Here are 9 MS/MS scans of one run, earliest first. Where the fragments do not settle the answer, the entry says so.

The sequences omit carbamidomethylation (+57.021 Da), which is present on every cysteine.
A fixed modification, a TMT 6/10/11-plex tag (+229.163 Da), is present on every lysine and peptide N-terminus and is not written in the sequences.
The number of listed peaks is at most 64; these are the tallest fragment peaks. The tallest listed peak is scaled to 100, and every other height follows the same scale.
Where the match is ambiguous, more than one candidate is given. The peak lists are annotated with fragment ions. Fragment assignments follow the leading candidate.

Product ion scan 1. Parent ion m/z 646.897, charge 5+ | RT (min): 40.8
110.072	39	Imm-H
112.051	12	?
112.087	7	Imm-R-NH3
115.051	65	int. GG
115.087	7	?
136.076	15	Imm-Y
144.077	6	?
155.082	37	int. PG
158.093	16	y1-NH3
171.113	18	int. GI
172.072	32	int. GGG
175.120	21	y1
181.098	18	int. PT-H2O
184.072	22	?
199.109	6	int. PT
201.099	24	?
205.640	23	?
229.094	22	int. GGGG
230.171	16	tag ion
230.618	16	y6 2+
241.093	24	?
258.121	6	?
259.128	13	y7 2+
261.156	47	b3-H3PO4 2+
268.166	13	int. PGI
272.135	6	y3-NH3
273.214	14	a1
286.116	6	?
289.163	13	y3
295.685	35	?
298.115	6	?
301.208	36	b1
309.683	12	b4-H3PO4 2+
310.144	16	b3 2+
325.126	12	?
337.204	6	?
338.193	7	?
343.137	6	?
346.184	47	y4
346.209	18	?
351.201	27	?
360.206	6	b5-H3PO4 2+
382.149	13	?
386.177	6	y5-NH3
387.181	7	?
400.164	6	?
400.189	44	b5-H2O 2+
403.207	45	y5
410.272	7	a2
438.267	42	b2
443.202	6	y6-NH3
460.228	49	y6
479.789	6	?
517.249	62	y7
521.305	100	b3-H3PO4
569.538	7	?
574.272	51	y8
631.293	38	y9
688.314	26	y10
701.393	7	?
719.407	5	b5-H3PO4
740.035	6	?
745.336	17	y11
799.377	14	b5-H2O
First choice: AHT[+79.9663]PTPGIYM[+15.9949]GRPTHSGGGGGGGGGGGGGGGGGGR (prob. 0.90)
Mods: phosphorylation on T3 and oxidation on M10
Protein: Transformer-2 protein homolog alpha (Tra2a, E9QP00)
Measured neutral mass: 3229.449 Da
Order taken from the database: P4-G24

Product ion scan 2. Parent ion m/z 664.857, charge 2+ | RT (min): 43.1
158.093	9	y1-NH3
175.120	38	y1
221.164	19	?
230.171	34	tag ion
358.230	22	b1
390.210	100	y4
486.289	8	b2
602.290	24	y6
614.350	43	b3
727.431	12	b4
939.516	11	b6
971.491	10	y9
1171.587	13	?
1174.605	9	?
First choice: QQQLPDGTGR (prob. 0.90)
Mods: only the fixed ones
Protein: Spectrin beta chain (Sptbn2, Q68FG2)
Measured neutral mass: 1327.699 Da
Order taken from the database: P5-D6, G7-G9

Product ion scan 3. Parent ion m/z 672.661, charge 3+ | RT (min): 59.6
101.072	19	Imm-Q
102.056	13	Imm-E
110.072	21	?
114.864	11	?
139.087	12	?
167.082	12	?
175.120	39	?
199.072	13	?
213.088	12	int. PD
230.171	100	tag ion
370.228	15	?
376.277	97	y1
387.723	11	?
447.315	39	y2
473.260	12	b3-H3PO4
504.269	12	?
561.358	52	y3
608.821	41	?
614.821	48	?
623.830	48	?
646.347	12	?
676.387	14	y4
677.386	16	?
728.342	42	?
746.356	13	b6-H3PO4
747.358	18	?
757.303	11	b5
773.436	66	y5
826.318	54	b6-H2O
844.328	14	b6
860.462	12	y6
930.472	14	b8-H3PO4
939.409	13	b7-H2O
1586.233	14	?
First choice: SS[+79.9663]SGESLAQSPDNAK (prob. 0.50); SSS[+79.9663]GESLAQSPDNAK (prob. 0.40); S[+79.9663]SSGESLAQSPDNAK (prob. 0.10)
Protein: Serine-rich coiled-coil domain-containing protein 2 (Ccser2, Q3UHI0)
Measured neutral mass: 2014.961 Da

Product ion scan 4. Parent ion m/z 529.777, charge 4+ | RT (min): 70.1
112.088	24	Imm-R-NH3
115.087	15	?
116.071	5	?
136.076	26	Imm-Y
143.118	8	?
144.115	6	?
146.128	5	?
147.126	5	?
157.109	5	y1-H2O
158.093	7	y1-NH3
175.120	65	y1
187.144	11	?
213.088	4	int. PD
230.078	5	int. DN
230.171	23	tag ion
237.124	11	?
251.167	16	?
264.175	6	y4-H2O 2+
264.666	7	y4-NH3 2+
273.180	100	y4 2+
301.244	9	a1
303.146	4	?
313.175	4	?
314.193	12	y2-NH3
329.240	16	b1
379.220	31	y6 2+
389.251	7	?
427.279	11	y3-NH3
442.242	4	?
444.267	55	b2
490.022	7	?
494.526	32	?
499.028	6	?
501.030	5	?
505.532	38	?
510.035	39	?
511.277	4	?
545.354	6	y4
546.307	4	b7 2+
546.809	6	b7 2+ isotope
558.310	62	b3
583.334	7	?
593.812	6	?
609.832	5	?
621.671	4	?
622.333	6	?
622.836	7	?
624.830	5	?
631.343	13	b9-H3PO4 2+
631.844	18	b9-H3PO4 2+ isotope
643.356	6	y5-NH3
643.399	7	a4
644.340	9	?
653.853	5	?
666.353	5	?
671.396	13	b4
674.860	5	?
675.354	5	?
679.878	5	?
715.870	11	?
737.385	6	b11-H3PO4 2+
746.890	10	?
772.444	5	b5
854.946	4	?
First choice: VDNLTYRTS[+79.9663]PDTLRR (prob. 0.80); VDNLTYRT[+79.9663]SPDTLRR (prob. 0.15)
Protein: Serine/arginine-rich splicing factor 2 (Srsf2, Q62093)
Measured neutral mass: 2115.079 Da

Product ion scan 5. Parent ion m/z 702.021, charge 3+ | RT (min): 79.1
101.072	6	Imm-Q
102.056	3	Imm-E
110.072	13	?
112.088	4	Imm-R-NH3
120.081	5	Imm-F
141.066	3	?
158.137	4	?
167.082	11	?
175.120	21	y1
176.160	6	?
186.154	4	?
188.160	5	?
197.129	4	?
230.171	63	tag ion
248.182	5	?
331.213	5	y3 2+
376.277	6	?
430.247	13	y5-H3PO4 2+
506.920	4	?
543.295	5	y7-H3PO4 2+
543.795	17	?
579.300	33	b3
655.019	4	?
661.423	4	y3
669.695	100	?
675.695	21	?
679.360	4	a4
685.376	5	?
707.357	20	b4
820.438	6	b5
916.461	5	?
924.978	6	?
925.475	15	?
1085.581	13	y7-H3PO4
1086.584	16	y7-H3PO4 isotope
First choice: SFDQLTPEES[+79.9663]KER (prob. 0.98)
Mods: phosphorylation on S10
Protein: Calumenin (Calu, O35887)
Measured neutral mass: 2103.041 Da
Order taken from the database: S1-D3, T6-S10, K11-E12

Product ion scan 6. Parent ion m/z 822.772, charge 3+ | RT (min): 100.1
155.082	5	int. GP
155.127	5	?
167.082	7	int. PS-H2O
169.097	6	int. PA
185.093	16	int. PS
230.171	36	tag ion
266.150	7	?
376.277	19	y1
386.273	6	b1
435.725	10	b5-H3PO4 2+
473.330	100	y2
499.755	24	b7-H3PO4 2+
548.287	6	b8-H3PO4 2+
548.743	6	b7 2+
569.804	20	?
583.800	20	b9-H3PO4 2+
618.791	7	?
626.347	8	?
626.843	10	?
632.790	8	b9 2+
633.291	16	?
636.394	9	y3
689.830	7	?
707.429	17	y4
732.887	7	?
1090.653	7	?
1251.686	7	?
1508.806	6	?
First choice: RYS[+79.9663]DHAGPAIPSVVAYPK (prob. 0.99)
Mods: phosphorylation on S3
Protein: MAP/microtubule affinity-regulating kinase 3 (Mark3, Q03141)
Measured neutral mass: 2465.294 Da
Order taken from the database: Y2-G7, P8-A9, I10-V14

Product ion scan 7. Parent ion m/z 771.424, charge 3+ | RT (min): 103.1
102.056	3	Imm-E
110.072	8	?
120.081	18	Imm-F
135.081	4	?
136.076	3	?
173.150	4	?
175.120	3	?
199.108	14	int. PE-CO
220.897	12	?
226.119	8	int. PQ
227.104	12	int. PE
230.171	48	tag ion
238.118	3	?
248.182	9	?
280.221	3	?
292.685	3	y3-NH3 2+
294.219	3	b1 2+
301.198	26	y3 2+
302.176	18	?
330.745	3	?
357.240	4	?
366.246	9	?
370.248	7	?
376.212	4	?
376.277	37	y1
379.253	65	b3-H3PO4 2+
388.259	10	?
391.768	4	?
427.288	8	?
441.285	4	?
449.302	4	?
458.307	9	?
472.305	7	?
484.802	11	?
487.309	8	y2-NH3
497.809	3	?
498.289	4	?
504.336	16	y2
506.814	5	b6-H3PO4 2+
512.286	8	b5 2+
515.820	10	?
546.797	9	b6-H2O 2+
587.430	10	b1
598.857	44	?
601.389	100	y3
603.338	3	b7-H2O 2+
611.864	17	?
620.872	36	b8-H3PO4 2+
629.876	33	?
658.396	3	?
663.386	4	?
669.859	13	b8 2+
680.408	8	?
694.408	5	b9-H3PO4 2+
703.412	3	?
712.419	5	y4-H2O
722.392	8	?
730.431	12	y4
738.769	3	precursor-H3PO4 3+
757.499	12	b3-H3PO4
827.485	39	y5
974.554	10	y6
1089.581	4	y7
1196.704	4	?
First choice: KTS[+79.9663]PASLDFPEPQK (prob. 0.85); KTSPAS[+79.9663]LDFPEPQK (prob. 0.10)
Mods: phosphorylation on S3
Protein: Chromosome alignment-maintaining phosphoprotein 1 (Champ1, Q8K327)
Measured neutral mass: 2311.250 Da
Order taken from the database: T2-A5, S6-L7

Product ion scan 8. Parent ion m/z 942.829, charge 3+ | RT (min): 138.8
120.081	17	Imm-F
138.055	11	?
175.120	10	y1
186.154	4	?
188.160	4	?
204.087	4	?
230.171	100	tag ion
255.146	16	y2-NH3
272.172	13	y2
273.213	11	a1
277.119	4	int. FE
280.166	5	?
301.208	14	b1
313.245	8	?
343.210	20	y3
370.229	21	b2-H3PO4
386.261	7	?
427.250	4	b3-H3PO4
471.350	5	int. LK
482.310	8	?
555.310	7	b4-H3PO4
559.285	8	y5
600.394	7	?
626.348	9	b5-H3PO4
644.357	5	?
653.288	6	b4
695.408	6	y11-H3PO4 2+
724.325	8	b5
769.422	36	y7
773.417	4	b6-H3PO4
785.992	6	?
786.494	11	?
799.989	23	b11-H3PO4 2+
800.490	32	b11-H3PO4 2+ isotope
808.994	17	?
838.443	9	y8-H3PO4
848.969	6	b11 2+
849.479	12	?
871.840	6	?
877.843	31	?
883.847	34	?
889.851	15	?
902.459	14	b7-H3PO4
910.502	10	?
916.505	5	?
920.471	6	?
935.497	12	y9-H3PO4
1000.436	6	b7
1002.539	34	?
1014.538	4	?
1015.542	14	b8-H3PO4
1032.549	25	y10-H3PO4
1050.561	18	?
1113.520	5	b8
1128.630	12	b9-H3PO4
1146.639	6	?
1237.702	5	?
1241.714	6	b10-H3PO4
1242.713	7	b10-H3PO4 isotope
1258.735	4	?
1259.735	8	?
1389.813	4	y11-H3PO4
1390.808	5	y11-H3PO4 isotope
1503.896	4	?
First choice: AS[+79.9663]GQAFELILKPPS[+79.9663]PISEAPR (prob. 0.99)
Mods: phosphorylation on S2 and phosphorylation on S14
Protein: Stathmin-2 (Stmn2, P55821)
Measured neutral mass: 2825.465 Da
Order taken from the database: S2-Q4, F6-E7, I9-K11, P12-S14, P15-I16, S17-E18

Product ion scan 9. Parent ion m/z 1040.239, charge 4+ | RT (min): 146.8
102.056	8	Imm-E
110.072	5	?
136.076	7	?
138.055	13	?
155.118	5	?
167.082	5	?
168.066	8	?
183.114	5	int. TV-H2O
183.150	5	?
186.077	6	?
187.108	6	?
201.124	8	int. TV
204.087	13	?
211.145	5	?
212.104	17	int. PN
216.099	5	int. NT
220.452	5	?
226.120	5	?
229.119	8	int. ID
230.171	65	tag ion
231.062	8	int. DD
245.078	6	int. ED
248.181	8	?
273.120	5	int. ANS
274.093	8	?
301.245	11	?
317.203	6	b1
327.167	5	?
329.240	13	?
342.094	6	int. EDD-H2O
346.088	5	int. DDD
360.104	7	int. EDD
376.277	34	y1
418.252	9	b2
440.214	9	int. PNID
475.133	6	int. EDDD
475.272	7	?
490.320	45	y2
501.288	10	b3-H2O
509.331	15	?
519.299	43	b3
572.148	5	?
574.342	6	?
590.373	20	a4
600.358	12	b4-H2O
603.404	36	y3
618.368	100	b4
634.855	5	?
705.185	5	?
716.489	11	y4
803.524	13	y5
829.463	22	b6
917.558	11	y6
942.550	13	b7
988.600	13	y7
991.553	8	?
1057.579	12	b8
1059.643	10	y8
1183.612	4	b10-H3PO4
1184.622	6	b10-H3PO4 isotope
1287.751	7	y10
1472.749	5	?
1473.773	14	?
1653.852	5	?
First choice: STTVPNIDGS[+79.9663]LNTEDDDDDEDDVVDLAANSLLNK (prob. 0.70); STTVPNIDGSLNT[+79.9663]EDDDDDEDDVVDLAANSLLNK (prob. 0.25)
Protein: ATP-dependent RNA helicase DDX25 (Ddx25, Q9QY15)
Measured neutral mass: 4156.927 Da

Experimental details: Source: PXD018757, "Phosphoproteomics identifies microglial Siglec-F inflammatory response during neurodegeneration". Material from Mus musculus was analysed. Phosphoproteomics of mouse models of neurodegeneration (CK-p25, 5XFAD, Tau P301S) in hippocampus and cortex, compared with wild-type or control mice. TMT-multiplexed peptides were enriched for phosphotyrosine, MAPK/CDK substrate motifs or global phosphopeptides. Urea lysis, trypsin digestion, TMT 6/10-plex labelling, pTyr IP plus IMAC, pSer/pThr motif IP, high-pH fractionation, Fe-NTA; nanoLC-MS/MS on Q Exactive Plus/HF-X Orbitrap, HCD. The digestion used trypsin. Ion dissociation was performed by HCD.